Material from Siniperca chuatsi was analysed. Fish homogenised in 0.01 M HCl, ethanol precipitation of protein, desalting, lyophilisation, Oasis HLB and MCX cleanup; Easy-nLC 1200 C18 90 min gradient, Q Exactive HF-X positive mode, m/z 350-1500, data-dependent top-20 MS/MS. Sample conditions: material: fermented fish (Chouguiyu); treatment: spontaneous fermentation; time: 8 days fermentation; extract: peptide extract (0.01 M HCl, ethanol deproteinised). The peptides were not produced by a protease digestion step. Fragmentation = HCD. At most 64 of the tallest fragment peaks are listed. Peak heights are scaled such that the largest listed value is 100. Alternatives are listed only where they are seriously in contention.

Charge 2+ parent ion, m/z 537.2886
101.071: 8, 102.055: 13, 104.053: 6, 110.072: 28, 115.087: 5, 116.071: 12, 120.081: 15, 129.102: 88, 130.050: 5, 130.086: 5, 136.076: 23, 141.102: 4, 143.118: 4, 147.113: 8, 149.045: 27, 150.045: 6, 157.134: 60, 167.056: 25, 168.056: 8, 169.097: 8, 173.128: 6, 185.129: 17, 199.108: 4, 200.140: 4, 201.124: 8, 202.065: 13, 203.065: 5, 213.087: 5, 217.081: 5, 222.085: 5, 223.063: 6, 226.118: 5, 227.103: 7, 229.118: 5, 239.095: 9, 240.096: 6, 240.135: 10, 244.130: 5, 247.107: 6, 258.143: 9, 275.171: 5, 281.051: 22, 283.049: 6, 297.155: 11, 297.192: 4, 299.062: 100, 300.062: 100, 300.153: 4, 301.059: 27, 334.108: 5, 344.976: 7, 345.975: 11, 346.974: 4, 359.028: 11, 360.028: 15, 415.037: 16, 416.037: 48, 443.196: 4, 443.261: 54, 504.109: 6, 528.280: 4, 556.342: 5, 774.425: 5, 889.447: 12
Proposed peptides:
1) AIDSMIPAQK (99%)
Modifications: none | Formula: C46H80N12O15S | Precursor error: +3.7 ppm | Intensity explained: 29% | Cleavages seen: 6 of 9 | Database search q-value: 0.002 | Stretches of unproven order: A1-I2, S4-M5, P7-A8
Interpreted peaks: 129.102 y1-H2O; 157.134 a2; 443.261 y4; 185.129 b2; 889.447 y8; 258.143 y2-NH3; 101.071 Imm-Q; 147.113 y1; 104.053 Imm-M; 275.171 y2; 130.086 y1-NH3; 774.425 y7; 556.342 y5; 300.153 b3; 528.280 parent-H2O++